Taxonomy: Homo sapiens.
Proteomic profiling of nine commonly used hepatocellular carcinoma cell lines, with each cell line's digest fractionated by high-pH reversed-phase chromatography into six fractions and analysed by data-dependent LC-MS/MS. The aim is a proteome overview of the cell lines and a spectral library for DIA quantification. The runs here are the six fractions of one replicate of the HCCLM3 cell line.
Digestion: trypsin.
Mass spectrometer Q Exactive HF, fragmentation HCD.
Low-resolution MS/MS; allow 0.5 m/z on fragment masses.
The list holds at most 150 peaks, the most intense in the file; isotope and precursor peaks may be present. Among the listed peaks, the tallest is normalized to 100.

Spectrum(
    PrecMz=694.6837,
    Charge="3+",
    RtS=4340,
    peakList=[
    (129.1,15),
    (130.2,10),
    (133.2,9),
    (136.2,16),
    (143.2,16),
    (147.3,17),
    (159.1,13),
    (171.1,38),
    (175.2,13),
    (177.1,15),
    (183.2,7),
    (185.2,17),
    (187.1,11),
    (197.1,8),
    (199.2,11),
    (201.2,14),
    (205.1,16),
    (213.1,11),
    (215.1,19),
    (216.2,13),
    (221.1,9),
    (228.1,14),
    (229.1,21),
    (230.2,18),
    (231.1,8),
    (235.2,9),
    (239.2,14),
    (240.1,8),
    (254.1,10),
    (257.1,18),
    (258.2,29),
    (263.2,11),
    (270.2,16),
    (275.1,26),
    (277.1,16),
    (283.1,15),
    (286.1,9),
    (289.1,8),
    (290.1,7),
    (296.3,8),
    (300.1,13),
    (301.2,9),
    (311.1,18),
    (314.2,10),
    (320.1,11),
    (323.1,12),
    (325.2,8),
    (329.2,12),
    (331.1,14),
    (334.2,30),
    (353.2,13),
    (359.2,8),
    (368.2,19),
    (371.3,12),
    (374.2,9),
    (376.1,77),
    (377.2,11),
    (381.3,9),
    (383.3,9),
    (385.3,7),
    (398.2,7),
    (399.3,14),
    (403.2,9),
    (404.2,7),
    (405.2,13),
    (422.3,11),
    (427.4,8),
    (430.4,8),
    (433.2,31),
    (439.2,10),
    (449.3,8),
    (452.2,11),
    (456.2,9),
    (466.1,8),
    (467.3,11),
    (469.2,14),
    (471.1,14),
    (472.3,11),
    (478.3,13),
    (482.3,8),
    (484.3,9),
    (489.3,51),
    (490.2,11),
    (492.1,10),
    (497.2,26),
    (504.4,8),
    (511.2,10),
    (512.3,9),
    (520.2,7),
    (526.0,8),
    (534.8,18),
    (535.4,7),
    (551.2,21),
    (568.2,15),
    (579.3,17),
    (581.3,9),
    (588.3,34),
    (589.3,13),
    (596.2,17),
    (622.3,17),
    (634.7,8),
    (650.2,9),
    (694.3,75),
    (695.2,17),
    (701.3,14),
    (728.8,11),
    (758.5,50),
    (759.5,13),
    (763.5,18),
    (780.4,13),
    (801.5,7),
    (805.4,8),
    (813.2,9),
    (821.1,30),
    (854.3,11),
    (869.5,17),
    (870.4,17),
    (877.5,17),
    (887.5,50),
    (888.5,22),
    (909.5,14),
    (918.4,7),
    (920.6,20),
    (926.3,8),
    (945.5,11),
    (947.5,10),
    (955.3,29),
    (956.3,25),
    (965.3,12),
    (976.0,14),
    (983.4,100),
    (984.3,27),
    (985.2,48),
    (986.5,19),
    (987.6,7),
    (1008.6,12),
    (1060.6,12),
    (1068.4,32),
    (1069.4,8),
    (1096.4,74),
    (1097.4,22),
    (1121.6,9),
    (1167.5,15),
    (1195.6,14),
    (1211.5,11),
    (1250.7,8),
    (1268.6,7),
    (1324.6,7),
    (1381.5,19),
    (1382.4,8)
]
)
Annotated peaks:
y1-H2O: 129.1
b2: 171.1
b3: 228.1
y2-H2O: 257.1
y2-NH3: 258.2
y2: 275.1
b4-H2O: 311.1
b4: 329.2
y3-NH3: 359.2
y3: 376.1
y3 iso1: 377.2
y4: 489.3
y4 iso1: 490.2
y5: 588.3
y5 iso1: 589.3
y7: 758.5
y7 iso1: 759.5
y13++: 763.5
y14++: 821.1
y8-H2O: 869.5
y15++: 877.5
y8: 887.5
y8 iso1: 888.5
b9: 983.4
b9 iso1: 984.3
y18++: 985.2
y9: 986.5
y9 iso1: 987.6
b10: 1096.4
b10 iso1: 1097.4
b11: 1195.6
y11: 1250.7
b12: 1324.6
Ranking:
* LGGTIDDC(+57.02)ELVEGLVLTQK, carrying a sodium ion in place of a proton (+21.982 Da) at an undetermined site, probability 0.90